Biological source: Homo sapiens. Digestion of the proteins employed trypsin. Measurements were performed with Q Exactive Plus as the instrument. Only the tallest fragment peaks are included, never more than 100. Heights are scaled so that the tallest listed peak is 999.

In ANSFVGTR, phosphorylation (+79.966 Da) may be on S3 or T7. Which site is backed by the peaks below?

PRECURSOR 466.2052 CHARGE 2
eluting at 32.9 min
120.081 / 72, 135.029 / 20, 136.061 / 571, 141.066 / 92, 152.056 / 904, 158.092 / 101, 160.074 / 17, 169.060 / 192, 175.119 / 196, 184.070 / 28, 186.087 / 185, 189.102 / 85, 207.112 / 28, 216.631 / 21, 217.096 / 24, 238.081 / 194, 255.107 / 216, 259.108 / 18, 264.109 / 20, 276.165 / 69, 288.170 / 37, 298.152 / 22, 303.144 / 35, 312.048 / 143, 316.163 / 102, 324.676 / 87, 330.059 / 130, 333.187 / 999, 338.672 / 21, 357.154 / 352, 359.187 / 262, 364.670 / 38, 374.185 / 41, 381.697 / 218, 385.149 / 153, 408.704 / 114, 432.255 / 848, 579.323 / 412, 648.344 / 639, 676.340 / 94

Localization to S3 is in line with y3 at 333.187, y4 at 432.255 and y5 at 579.323; localization to T7 is not. Site: S3. Peptide: ANS(+79.97)FVGTR.

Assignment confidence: very strong, 99%
Assignments:
m/z 333.187: y3
m/z 432.255: y4
m/z 648.344: y6-H3PO4
m/z 579.323: y5
m/z 381.697: y7-H3PO4^2
m/z 255.107: b3-H3PO4
m/z 175.119: y1
m/z 169.060: b2-NH3
m/z 186.087: b2
m/z 316.163: y3-NH3
m/z 158.092: a2
m/z 324.676: y6-H3PO4^2
m/z 120.081: F immonium
m/z 276.165: y2
m/z 216.631: y4^2